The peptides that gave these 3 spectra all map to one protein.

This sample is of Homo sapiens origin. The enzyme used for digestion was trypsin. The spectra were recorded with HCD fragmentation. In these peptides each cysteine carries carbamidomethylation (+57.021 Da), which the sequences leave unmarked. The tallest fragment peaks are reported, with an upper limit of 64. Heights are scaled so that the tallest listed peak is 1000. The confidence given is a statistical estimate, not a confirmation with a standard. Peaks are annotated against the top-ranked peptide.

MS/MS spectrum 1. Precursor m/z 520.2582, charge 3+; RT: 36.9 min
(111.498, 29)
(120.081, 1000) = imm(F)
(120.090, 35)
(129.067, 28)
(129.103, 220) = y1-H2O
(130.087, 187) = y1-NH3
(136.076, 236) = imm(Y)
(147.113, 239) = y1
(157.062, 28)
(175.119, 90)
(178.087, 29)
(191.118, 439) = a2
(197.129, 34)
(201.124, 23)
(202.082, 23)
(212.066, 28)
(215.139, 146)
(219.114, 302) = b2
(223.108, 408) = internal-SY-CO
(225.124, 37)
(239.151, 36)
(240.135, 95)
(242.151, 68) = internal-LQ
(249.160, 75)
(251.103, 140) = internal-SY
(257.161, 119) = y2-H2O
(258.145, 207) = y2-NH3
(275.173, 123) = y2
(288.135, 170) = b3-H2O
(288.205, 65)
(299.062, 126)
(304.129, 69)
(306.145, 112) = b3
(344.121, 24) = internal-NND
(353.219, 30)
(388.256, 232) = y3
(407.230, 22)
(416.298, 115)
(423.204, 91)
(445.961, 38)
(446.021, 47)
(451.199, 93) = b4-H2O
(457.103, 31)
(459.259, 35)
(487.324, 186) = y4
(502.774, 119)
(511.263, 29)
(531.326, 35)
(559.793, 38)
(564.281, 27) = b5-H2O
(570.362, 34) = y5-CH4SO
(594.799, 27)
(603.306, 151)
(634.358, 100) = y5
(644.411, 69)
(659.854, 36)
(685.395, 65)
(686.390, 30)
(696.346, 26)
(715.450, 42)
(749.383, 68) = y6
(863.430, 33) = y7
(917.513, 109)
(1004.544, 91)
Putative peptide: FASYINNDM(ox)VLQK
Confidence: 99%

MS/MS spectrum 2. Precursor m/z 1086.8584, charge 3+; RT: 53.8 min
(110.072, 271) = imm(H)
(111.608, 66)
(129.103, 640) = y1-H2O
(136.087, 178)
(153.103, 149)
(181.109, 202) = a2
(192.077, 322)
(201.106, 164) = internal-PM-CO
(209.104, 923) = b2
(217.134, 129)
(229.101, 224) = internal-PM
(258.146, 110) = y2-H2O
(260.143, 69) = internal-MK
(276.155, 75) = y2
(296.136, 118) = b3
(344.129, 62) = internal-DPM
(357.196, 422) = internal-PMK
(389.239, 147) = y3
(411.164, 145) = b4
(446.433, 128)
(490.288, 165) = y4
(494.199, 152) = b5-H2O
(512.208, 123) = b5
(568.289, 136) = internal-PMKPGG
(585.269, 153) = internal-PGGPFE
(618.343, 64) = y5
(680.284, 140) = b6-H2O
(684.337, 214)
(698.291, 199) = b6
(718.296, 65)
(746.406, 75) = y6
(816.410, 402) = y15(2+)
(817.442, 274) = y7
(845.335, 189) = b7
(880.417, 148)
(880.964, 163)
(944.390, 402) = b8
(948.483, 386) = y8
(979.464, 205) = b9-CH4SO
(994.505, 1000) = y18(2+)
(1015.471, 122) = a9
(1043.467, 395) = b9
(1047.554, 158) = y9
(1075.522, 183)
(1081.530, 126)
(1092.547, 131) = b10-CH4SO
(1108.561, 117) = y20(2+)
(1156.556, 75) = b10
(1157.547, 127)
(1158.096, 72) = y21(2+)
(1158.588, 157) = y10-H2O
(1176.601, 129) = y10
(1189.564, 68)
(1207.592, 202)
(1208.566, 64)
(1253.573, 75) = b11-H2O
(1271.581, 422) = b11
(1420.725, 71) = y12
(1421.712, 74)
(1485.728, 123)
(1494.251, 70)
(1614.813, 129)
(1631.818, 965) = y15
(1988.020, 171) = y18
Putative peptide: AHSDTWM(ox)VVLDPMKPGGPFEVMAQQTLEK
Confidence: 99%

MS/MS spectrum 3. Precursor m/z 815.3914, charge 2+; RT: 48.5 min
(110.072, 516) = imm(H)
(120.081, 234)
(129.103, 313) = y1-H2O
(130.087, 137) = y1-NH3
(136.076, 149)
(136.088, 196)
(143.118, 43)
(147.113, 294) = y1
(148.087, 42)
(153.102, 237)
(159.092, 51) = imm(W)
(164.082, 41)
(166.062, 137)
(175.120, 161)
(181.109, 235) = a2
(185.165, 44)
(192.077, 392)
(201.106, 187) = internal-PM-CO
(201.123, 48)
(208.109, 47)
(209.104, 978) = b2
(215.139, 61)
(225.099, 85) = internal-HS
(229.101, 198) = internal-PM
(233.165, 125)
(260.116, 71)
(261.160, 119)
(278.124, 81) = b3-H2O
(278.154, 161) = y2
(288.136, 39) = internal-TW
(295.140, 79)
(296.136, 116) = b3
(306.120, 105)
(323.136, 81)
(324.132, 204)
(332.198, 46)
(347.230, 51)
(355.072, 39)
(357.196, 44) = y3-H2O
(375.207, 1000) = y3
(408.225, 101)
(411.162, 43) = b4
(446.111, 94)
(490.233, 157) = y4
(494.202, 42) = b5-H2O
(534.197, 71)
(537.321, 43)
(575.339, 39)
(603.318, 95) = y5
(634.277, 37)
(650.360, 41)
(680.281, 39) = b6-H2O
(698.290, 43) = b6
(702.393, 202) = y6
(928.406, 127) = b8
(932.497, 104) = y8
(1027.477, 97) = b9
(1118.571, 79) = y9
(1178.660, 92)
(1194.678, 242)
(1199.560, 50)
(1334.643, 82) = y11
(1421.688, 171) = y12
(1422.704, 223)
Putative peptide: AHSDTWMVVLDPMK
Confidence: 99%

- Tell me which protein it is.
  Sialate O-acetylesterase (SIAE, Q9HAT2).

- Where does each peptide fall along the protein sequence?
  FASYINNDMVLQK (28-40), AHSDTWMVVLDPMK (77-90), AHSDTWMVVLDPMKPGGPFEVMAQQTLEK (77-105).

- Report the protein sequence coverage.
  Sequence coverage: 42/523 residues, 8%.